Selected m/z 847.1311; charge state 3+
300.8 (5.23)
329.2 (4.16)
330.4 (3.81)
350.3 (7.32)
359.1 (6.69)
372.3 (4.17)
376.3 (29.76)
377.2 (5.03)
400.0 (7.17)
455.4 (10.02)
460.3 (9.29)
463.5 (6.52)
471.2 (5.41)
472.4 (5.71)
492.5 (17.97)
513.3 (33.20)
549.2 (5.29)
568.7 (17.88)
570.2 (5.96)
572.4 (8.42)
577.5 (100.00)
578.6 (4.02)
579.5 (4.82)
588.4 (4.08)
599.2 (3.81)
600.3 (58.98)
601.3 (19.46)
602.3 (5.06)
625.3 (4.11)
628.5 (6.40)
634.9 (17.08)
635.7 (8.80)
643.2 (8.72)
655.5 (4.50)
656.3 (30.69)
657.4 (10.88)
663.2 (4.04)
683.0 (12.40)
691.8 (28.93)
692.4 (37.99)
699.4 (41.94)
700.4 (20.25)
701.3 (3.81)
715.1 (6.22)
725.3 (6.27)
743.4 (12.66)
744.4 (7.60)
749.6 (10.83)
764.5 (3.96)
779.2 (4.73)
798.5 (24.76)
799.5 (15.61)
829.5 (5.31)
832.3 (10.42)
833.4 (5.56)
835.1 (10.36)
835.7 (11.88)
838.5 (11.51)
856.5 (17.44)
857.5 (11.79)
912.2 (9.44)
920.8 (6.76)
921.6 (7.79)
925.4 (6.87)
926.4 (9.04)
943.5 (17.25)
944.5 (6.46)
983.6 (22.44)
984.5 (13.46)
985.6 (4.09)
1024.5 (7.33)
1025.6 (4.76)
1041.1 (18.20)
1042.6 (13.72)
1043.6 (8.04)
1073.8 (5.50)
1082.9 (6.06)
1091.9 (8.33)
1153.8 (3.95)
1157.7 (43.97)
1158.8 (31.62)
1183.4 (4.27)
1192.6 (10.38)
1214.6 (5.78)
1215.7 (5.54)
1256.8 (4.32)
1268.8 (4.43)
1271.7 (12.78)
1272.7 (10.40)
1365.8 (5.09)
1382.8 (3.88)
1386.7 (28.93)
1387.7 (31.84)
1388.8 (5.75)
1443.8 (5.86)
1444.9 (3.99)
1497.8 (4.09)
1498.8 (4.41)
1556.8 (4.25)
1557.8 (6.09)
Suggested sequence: [TMT6plex]-ETPVSLSVDGGN[Deamidated]GLGQVVSHK[TMT6plex] 0.99
Matched intensity: 69% | Backbone bonds with an ion: 18 of 20 | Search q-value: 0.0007 | Species: Paratrimastix pyriformis | Observed mass: 2538.371 Da | Order not shown by the fragments: P3-V4, G15-Q16
Peak annotations:
mz,ion
577.5,y(9)^2
600.3,y(3)
1157.7,b(9)
699.4,y(4)
513.3,y(2)
1158.8,b(9) 13C
656.3,b(4)
376.3,y(1)
691.8,y(12)^2
1386.7,b(12)
798.5,y(5)
983.6,y(7)
700.4,y(4) 13C
601.3,y(3) 13C
492.5,y(7)^2
856.5,b(6)
943.5,b(7)
634.9,y(10)^2
799.5,y(5) 13C
1042.6,b(8)
984.5,y(7) 13C
1271.7,b(11)
743.4,b(5)
683.0,y(12)-H2O^2
857.5,b(6) 13C
838.5,b(6)-H2O
657.4,b(4) 13C
749.6,y(13)^2
1272.7,b(11) 13C
912.2,b(17)-H2O^2
460.3,b(2)
1043.6,b(8) 13C
744.4,b(5) 13C
1024.5,b(8)-H2O
350.3,y(4)^2
359.1,b(1)
944.5,b(7) 13C
725.3,b(5)-H2O
1443.8,b(13)
1214.6,b(10)
1215.7,b(10) 13C
300.8,y(3)^2
1365.8,y(12)-NH3
377.2,y(1) 13C
1025.6,b(8)-H2O 13C
1268.8,y(10)
1498.8,y(13) 13C
1556.8,b(14)
1497.8,y(13)
1444.9,b(13) 13C
1382.8,y(12)

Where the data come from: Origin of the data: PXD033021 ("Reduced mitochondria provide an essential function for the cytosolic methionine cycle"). This sample is of Paratrimastix pyriformis origin. Recorded for this sample: material: cells; tmt channels: differential centrifugation subcellular fractions (LOPIT). Digestion enzyme: trypsin. These are CID spectra acquired on Orbitrap Fusion. Fragment m/z values are accurate only to about 0.5.